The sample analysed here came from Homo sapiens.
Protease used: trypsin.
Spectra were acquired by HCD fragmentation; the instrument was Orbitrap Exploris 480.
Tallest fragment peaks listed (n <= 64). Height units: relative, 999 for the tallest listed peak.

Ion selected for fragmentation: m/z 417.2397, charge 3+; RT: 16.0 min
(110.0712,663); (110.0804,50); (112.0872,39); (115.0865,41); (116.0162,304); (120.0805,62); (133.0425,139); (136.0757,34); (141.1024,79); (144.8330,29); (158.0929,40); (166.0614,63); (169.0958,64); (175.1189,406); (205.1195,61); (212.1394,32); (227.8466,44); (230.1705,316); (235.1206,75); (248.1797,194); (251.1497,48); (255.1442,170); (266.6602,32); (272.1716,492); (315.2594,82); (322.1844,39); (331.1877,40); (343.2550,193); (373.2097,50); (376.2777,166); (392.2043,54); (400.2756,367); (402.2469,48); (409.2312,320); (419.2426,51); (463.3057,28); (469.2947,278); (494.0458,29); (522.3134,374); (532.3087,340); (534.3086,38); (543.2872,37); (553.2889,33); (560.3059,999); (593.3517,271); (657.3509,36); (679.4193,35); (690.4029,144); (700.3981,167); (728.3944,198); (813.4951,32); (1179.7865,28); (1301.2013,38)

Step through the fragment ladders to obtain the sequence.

The neutral mass of the precursor (m/z 417.2397, 3+) is 1248.697 Da.

The y-ion series, read from the C-terminus, with a start of 19.018 (water plus a proton):
y1 175.1189: +156.1011 = R
y2 272.1716: +97.0527 = P
y3 409.2312: +137.0596 = H
y4 522.3134: +113.0822 = L/I
y5 593.3517: +71.0383 = A
y6 690.4029: +97.0512 = P
From the last y ion up to MH+: 559.30 = an unassigned stretch

b series read N-terminus first; origin at a proton (1.007):
b1 343.2550: +342.2477 = L/I with the terminal +229.16
b2 400.2756: +57.0206 = G
b3 560.3059: +160.0303 = C(+57.02)
b4 657.3509: +97.0450 = P
b5 728.3944: +71.0435 = A

The peptide matched here is [+229.1629]-LGC[+57.0215]PAIHPR; its mass is calculated as 1248.696 Da. The steps do not tell L from I, so the letters chosen there are not shown by the ladders.

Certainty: very high
Annotation: 110.0712 H immonium; 112.0872 R-NH3 immonium; 133.0425 C(cam) immonium; 141.1024 internal PA-CO; 158.0929 y1-NH3; 169.0958 internal PA; 175.1189 y1; 205.1195 y3++; 230.1705 whole tag; 235.1206 internal HP; 251.1497 internal IH; 255.1442 y2-NH3; 272.1716 y2; 315.2594 a1; 322.1844 internal AIH; 343.2550 b1; 392.2043 y3-NH3; 400.2756 b2; 409.2312 y3; 419.2426 internal PAIH; 522.3134 y4; 532.3087 a3; 560.3059 b3; 593.3517 y5; 657.3509 b4; 690.4029 y6; 700.3981 a5; 728.3944 b5